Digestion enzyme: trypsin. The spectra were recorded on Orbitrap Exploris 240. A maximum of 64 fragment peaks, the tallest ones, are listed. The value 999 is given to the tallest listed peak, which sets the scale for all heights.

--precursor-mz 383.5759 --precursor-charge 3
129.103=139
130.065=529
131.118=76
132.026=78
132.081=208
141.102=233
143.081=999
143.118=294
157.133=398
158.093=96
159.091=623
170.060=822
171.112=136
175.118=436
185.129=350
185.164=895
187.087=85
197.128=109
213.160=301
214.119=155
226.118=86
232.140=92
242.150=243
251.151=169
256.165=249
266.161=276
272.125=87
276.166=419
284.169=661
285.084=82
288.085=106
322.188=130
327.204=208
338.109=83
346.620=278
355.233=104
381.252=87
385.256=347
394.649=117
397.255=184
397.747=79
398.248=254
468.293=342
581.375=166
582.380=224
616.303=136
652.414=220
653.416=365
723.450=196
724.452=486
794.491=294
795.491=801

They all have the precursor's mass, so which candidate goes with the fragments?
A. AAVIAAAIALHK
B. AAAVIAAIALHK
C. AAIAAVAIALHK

A - AAVIAAAIALHK. Ion matches (b and y): 11 for A, 8 for B and 8 for C.

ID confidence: confident, 99%
Annotated peaks:
129.103 → y1-H2O
143.081 → b2
214.119 → AAA internal
242.150 → b3
256.165 → IAA internal
266.161 → y2-H2O
284.169 → y2
322.188 → ALH internal
327.204 → IAAA internal
355.233 → b4
397.255 → y3
397.747 → y8 2+
468.293 → y4
581.375 → y5
652.414 → y6
723.450 → y7
794.491 → y8